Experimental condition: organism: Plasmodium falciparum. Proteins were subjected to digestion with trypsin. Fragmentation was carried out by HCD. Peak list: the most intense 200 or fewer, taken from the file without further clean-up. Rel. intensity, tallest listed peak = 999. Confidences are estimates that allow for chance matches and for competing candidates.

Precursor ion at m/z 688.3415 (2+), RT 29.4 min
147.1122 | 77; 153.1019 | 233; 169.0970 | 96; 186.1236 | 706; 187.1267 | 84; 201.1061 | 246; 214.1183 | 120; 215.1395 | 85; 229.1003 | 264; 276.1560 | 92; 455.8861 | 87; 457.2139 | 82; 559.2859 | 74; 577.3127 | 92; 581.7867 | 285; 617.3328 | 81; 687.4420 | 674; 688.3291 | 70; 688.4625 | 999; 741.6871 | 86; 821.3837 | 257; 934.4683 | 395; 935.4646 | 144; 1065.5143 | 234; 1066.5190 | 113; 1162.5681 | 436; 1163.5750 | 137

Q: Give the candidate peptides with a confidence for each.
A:
  NVPMIDESTIEK	99%

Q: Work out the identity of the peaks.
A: y1 (147.1122); a2 (186.1236); a2 isotope (187.1267); int(PM-CO) (201.1061); b2 (214.1183); int(TI) (215.1395); int(PM) (229.1003); y2 (276.1560); int(PMID) (457.2139); y5 (577.3127); y10(2+) (581.7867); y7 (821.3837); y8 (934.4683); y8 isotope (935.4646); y9 (1065.5143); y9 isotope (1066.5190); y10 (1162.5681); y10 isotope (1163.5750)

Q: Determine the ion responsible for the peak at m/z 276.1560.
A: The peak at m/z 276.1560 comes from y2, that is, the last 2 residues (EK), charge 1+.